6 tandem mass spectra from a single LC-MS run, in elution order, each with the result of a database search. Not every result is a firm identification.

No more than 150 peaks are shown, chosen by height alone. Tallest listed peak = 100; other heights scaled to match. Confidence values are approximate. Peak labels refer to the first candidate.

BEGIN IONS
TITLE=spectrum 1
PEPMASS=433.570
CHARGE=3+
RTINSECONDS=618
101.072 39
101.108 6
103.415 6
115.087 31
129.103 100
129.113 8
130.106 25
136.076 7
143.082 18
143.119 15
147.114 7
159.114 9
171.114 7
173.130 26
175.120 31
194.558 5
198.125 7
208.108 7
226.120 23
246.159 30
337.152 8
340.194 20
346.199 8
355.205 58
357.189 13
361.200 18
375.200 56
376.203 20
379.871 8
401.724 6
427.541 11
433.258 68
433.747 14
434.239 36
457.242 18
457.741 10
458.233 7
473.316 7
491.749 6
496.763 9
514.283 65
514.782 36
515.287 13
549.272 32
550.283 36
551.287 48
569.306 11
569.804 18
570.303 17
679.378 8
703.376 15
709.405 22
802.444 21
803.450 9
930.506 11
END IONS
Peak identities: 175.12 y1 | 246.16 y2 | 473.32 y4 | 703.38 y6 | 802.44 y7 | 401.72 y7^2+ | 930.51 y8 | 514.28 y9^2+ | 143.08 b2 | 457.24 y8-NH3^2+ | 569.31 y10-H2O^2+ | 569.80 y10-NH3^2+ | 115.09 a2 | 101.07 immonium Q | 101.11 immonium K | 129.11 immonium R | 457.74 y8-NH3^2+ 13C | 514.78 y9^2+ 13C | 515.29 y9^2+ 13C2 | 570.30 y10-NH3^2+ 13C | 803.45 y7 13C
Putative peptide: AAQPQVDDKVAR as its M+1 isotope
Assignment confidence: 99%
Calculated mass: 1296.6786 Da; Bonds covered: 8 of 11; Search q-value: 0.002

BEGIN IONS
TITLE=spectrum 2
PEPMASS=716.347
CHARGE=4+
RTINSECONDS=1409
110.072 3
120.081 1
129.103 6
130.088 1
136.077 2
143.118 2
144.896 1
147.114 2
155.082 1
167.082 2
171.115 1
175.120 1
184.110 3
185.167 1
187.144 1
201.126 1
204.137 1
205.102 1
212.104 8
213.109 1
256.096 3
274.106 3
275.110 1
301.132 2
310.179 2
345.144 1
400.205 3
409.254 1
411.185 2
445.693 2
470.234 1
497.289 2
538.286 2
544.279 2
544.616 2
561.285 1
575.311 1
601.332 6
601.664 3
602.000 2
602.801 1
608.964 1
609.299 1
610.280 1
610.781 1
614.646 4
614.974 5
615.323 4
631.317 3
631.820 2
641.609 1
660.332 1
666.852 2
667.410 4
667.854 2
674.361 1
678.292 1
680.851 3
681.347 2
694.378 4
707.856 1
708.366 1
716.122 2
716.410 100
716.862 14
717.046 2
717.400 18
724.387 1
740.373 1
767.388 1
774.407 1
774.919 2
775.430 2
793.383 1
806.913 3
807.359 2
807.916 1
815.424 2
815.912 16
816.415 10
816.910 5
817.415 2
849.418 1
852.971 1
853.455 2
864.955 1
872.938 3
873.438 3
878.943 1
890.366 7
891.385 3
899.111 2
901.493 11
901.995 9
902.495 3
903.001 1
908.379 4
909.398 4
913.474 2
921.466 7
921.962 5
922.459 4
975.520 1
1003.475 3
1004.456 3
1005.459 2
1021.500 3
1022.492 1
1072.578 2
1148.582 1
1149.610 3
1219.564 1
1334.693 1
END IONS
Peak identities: 147.11 y1 | 310.18 y2 | 409.25 y3 | 538.29 y4 | 694.38 y6 | 975.52 y8 | 767.39 y13^2+ | 815.91 y14^2+ | 544.28 y14^3+ | 872.94 y15^2+ | 921.47 y16^2+ | 614.65 y16^3+ | 301.13 b2 | 400.21 b3 | 678.29 b5 | 908.38 b7 | 129.10 y1-H2O | 130.09 y1-NH3 | 707.86 y12-H2O^2+ | 806.91 y14-H2O^2+ | 890.37 b7-H2O | 445.69 b7-H2O^2+ | 1003.48 b8-H2O | 110.07 immonium H | 136.08 immonium Y | 544.62 y14^3+ 13C | 816.42 y14^2+ 13C | 816.91 y14^2+ 13C2 | 817.42 y14^2+ 13C3 | 873.44 y15^2+ 13C | 921.96 y16^2+ 13C | 922.46 y16^2+ 13C2
Putative peptide: YHVYDETIPNPTDENVH[Oxidation]KGVEVYK
Assignment confidence: 70%

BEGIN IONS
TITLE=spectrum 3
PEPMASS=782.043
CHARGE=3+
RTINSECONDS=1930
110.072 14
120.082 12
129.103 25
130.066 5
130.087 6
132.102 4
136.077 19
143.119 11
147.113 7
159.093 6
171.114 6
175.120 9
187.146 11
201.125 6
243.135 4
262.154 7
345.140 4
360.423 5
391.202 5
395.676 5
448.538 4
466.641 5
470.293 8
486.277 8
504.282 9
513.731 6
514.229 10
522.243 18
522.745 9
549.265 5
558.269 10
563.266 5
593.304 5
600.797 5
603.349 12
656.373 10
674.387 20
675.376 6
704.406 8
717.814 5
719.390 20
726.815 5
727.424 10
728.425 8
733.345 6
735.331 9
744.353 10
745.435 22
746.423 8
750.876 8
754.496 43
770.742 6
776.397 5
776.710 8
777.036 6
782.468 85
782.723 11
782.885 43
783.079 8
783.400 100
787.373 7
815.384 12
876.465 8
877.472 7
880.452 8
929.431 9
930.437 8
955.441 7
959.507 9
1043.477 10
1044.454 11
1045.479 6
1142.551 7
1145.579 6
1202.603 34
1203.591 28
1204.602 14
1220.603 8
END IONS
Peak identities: 175.12 y1 | 262.15 y2 | 391.20 y3 | 504.28 y4 | 603.35 y5 | 674.39 y6 | 745.44 y7 | 876.47 y8 | 959.51 y9 | 1145.58 y11 | 1202.60 y12 | 558.27 b5 | 744.35 b6 | 815.38 b7 | 929.43 b8 | 1043.48 b9 | 522.24 b9^2+ | 1142.55 b10 | 486.28 y4-H2O | 656.37 y6-H2O | 727.42 y7-H2O | 513.73 b9-NH3^2+ | 563.27 b10-NH3^2+ | 159.09 immonium W | 522.75 b9^2+ 13C | 728.43 y7-H2O 13C | 877.47 y8 13C | 930.44 b8 13C
Putative peptide: TGRNEWANNVGGET[Dehydrated]MAAVIESR
Assignment confidence: 90%
Calculated mass: 2343.1026 Da; Bonds covered: 16 of 21; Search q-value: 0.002

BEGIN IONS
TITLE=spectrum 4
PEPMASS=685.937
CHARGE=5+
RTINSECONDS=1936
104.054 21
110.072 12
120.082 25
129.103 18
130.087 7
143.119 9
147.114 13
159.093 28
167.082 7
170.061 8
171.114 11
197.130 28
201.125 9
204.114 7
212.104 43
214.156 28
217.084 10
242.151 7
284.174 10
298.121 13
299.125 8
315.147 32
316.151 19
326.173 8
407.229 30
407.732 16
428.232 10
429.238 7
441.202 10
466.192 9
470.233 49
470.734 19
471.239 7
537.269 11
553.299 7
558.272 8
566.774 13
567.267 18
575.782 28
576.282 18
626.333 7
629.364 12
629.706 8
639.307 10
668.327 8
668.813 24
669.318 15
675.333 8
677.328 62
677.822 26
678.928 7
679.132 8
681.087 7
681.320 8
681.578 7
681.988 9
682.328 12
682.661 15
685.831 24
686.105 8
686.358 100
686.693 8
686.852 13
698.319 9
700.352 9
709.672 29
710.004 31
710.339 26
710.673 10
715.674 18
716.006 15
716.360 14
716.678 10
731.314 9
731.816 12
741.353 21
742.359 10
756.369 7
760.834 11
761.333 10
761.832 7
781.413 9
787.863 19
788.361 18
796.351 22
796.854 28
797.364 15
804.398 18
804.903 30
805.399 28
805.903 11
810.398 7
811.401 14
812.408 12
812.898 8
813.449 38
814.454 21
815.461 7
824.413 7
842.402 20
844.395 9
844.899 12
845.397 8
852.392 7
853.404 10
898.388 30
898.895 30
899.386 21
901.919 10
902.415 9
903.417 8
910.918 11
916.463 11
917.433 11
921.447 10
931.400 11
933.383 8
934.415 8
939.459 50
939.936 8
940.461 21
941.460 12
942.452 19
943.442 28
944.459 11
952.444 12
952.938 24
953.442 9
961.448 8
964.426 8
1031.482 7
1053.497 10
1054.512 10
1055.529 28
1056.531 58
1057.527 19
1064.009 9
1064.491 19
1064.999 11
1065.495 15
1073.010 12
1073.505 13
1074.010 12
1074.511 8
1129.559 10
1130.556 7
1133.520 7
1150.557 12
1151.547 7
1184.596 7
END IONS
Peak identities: 147.11 y1 | 284.17 y2 | 626.33 y5 | 741.35 y6 | 842.40 y7 | 939.46 y8 | 470.23 y8^2+ | 1053.50 y9 | 1150.56 y10 | 575.78 y10^2+ | 952.44 y25^3+ | 242.15 b2 | 781.41 b7 | 1031.48 b18^2+ | 129.10 y1-H2O | 130.09 y1-NH3 | 921.45 y8-H2O | 1133.52 y10-NH3 | 566.77 y10-H2O^2+ | 567.27 y10-NH3^2+ | 326.17 b3-NH3 | 441.20 b4-NH3 | 553.30 b5-H2O | 1073.01 b19-H2O^2+ | 1129.56 b20-H2O^2+ | 214.16 a2 | 104.05 immonium M | 110.07 immonium H | 470.73 y8^2+ 13C | 471.24 y8^2+ 13C2 | 576.28 y10^2+ 13C | 742.36 y6 13C | 940.46 y8 13C | 941.46 y8 13C2 | 1073.51 b19-H2O^2+ 13C | 1074.01 b19-H2O^2+ 13C2 | 1074.51 b19-H2O^2+ 13C3
Putative peptide: QITDLLD[Dehydrated]AAGM[Oxidation]KYHVYDETIPNPTDENVHK
Assignment confidence: 10%
Also possible: QITDLLDAAGM[Oxidation]KYHVYD[Dehydrated]ETIPNPTDENVHK (confidence 10%); QITDLLDAAGM[Oxidation]KYHVYDET[Dehydrated]IPNPTDENVHK (confidence 5%)
The site of the modification is ambiguous.

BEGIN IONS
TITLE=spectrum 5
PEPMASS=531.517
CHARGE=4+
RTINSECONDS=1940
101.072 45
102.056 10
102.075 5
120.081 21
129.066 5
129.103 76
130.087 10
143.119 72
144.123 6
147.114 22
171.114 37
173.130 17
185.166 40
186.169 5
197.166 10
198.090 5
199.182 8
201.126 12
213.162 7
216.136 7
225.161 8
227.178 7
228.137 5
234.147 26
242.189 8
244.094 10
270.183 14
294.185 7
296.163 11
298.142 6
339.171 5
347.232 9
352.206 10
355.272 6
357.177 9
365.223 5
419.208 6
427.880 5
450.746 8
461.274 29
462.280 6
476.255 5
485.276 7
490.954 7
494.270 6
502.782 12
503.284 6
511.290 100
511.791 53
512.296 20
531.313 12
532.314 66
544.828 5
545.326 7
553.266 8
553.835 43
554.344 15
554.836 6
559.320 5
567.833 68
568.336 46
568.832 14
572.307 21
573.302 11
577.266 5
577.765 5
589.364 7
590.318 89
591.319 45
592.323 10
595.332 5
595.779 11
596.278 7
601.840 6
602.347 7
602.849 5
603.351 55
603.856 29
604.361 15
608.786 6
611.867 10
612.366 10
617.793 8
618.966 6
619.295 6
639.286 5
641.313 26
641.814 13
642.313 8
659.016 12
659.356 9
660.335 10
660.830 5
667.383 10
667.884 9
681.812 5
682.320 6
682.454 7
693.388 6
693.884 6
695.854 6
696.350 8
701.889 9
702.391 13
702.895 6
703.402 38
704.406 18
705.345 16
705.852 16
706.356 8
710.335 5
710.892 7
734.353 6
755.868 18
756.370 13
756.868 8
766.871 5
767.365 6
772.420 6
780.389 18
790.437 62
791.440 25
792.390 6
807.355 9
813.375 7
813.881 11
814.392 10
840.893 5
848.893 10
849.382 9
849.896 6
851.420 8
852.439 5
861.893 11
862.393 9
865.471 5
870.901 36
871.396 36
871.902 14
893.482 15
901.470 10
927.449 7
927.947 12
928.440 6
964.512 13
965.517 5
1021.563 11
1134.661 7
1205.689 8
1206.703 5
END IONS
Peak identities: none
Putative peptide: no peptide assigned

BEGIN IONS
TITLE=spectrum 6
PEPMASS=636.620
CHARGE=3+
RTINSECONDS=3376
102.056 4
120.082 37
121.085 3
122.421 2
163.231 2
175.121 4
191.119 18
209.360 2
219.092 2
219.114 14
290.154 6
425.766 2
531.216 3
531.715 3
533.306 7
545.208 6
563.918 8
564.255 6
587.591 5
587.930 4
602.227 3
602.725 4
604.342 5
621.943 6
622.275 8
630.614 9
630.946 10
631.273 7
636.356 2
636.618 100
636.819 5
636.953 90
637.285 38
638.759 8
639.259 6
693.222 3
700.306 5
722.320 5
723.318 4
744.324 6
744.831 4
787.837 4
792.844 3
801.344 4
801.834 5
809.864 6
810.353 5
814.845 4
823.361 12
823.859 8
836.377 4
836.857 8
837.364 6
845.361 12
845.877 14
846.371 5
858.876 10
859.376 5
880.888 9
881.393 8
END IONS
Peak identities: 175.12 y1 | 533.31 y5 | 604.34 y6 | 744.32 y14^2+ | 809.86 y15^2+ | 845.36 y16^2+ | 563.92 y16^3+ | 880.89 y17^2+ | 219.11 b2 | 290.15 b3 | 700.31 y13-NH3^2+ | 801.34 y15-NH3^2+ | 836.38 y16-H2O^2+ | 836.86 y16-NH3^2+ | 191.12 a2 | 630.61 p-H2O^3+ | 636.62 p^3+ | 102.06 immonium E | 120.08 immonium F | 121.09 immonium F 13C | 564.26 y16^3+ 13C | 630.95 p-H2O^3+ 13C | 636.95 p^3+ 13C | 637.29 p^3+ 13C2 | 744.83 y14^2+ 13C | 837.36 y16-NH3^2+ 13C | 881.39 y17^2+ 13C
Putative peptide: FAAMAEIMGENTAGLSTR plus a potassium ion in place of a proton (+37.956 Da), site not determined
Assignment confidence: 40%

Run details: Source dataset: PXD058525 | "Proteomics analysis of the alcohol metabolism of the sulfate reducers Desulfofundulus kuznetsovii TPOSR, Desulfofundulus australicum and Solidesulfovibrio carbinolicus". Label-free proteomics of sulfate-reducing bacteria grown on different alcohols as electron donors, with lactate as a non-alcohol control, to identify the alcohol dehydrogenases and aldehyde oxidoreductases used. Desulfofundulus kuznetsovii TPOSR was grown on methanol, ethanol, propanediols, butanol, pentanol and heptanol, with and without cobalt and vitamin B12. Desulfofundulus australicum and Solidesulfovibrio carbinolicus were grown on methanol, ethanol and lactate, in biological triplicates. Experimental condition: material: cells; genotype: wild type; treatment: electron donor: methanol; dose: 20 mM; medium: sulfate basal medium with cobalt and vitamin B12; time: mid-exponential phase. Enzymatic digestion was performed using trypsin. How were the spectra acquired? On Orbitrap Exploris 480, using HCD.